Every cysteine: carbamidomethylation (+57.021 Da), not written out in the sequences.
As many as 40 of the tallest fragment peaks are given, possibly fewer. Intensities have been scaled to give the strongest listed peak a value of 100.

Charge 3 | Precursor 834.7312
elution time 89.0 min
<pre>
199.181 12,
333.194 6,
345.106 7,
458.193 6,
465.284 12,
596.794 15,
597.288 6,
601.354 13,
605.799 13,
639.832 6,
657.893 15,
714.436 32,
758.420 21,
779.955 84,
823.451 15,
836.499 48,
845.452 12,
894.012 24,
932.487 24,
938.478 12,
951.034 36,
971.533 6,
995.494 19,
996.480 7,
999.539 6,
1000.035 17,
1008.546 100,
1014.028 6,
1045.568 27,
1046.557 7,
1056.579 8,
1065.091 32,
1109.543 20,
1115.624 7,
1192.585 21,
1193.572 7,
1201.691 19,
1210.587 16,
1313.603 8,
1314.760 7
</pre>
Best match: SSLSPDDQFLVSGSSDEAAYIWK
Chance of being right: 60%
Matched peaks:
  333.19 y2 +WK
  995.49 y8
  1313.60 y12

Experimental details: Sample source (organism): Homo sapiens. Sample conditions: strain: HEK293T; material: cells; genotype: overexpression of Flag-tagged human RIPK1; treatment: anti-Flag pull-down of Flag-RIPK1; extract: anti-Flag immunoprecipitate, in-gel tryptic digest. For digestion, trypsin was used. Setup: Orbitrap Fusion, HCD.